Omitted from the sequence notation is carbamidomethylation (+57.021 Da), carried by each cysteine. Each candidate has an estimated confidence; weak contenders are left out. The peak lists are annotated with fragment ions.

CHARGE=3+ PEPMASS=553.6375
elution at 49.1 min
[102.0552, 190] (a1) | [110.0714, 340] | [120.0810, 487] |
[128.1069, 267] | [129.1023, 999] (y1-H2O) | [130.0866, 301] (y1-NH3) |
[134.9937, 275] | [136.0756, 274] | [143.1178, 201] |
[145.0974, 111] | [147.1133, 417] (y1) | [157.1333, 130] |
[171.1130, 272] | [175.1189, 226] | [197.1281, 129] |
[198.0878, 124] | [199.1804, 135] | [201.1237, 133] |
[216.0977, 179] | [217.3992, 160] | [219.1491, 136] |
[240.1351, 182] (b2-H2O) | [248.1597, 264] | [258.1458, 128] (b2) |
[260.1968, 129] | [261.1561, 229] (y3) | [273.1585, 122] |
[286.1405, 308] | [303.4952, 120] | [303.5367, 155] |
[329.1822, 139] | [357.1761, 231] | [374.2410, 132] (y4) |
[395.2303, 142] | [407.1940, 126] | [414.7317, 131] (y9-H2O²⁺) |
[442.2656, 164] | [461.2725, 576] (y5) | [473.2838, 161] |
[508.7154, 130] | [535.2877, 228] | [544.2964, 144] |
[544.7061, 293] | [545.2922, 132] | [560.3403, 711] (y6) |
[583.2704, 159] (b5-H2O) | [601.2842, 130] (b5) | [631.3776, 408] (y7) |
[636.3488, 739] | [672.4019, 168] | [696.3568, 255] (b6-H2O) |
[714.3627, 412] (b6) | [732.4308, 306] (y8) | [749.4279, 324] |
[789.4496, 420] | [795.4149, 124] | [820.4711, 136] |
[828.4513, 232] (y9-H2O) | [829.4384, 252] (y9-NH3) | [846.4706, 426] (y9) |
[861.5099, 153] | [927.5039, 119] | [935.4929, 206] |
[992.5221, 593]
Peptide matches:
* EKVDEIVNTAVSLGGK 99%
Calculated monoisotopic mass: 1657.8887 Da
Error: +1.2 ppm
Share of listed intensity explained: 41%
Bond coverage: 11 of 15

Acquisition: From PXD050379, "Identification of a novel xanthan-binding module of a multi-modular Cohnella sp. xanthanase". The sample under study is from Cohnella sp. Sample details: strain: 56 VKM B-36720; genome: JAZDQE000000000; material: culture supernatant (secretome); extract: in-gel tryptic digest. Peptides were generated by digestion with trypsin. Spectra were recorded on Q Exactive HF using HCD fragmentation.